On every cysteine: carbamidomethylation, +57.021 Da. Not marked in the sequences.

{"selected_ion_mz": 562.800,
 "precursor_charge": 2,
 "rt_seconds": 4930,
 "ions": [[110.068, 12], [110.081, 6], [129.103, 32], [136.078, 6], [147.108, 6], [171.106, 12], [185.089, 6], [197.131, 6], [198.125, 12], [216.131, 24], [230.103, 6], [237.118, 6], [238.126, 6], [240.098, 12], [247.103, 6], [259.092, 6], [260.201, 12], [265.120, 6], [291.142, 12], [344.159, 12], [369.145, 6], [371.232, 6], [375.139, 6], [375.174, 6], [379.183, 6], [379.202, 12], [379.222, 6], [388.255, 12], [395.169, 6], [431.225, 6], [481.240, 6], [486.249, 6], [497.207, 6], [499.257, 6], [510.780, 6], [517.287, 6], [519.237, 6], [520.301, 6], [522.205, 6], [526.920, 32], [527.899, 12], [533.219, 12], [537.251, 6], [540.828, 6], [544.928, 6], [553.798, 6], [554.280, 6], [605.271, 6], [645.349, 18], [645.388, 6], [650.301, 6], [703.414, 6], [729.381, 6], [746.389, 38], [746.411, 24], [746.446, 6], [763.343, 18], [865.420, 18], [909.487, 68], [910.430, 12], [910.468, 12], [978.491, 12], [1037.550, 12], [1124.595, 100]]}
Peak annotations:
147.108 y1
260.201 y2
388.255 y3
517.287 y4
645.349 y5
746.411 y6
909.487 y7
1037.550 y8
216.131 b2
379.202 b3
865.420 b7
978.491 b8
129.103 y1-H2O
371.232 y3-NH3
729.381 y6-NH3
510.780 y8-NH3++
198.125 b2-H2O
481.240 b8-NH3++
553.798 precursor-H2O++
554.280 precursor-NH3++
1124.595 precursor
499.257 QEQI internal
136.078 immonium Y
Peptide: SKYTQEQIK
Reliability: very strong
Modifications: none
Monoisotopic mass: 1123.5873 Da
Backbone bonds with an ion: 8 of 8
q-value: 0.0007
Measured neutral mass: 1123.585 Da
Order not shown by the fragments: none

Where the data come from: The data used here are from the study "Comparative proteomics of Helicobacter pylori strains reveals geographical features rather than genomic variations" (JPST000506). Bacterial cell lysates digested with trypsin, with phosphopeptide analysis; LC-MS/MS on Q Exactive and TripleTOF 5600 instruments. Proteins were digested with trypsin.